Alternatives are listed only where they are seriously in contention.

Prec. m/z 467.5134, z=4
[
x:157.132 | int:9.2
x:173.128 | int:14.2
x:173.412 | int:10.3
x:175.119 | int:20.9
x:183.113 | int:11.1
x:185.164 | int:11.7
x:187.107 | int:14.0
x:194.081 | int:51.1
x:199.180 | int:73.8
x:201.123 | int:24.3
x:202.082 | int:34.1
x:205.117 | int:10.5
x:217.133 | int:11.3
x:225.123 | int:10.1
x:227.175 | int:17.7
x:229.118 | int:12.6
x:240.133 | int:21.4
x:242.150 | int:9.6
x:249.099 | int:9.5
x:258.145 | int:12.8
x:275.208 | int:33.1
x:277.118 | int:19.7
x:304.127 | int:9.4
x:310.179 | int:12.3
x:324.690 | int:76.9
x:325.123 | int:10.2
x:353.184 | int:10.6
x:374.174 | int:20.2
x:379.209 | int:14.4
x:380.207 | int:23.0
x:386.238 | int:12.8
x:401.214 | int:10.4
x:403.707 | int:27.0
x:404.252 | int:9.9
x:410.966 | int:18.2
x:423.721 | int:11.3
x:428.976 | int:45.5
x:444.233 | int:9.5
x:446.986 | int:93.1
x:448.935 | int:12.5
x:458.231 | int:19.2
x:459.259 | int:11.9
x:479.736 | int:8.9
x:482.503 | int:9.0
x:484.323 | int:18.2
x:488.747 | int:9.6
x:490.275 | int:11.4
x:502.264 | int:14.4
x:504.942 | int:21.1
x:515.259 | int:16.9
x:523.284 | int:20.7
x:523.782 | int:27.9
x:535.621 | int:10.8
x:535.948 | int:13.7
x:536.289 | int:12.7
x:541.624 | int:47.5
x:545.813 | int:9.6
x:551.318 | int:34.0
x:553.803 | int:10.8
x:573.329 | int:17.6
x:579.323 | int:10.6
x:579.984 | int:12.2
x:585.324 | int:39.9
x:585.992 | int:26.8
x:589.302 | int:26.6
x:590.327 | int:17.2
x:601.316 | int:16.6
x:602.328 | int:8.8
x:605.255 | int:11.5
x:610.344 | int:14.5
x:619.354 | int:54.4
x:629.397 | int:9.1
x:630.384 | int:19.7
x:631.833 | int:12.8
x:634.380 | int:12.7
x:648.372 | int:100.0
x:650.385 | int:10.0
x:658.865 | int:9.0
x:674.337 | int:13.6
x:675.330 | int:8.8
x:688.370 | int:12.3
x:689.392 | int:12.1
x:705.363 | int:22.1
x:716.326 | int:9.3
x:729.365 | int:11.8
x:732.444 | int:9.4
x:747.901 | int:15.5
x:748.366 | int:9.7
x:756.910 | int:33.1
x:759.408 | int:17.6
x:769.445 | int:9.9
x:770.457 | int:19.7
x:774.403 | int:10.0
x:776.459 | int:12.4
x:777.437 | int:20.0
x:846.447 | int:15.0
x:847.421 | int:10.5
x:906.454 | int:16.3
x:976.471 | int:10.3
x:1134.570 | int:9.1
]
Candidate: LLQHLKEVEEPFEKK - 99%
PTMs: none; Formula: C86H139N21O25; Calculated monoisotopic mass: 1866.0251 Da; Mass error: -0.3 ppm; Matched intensity: 34%; Bonds covered: 12 of 14; Neutral mass: 1866.024 Da; Order taken from the database: E7-V8
Matched peaks: y(2) (275.208); y(3) (404.252); y(4) (551.318); y(5) (648.372); y(5)^2 (324.690); y(7) (906.454); y(9) (1134.570); y(10)^2 (631.833); y(11)^2 (688.370); y(11)^3 (459.259); y(12)^2 (756.910); y(12)^3 (504.942); y(14)^3 (585.324); b(2) (227.175); b(9)^2 (545.813); b(10)^2 (610.344); b(11)^2 (658.865); y(3)-18 (386.238); y(6)-18 (759.408); y(6)-18^2 (380.207); y(12)-18^2 (747.901); a(2) (199.180); int EPF (374.174); int LQH (379.209); int PFEK (502.264)

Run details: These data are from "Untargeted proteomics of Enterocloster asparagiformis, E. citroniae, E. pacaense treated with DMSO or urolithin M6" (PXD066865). Conditions of this sample: material: cell lysate; treatment: vehicle (DMSO); time: 4 h. The digestion used trypsin. Data were collected on Orbitrap Fusion.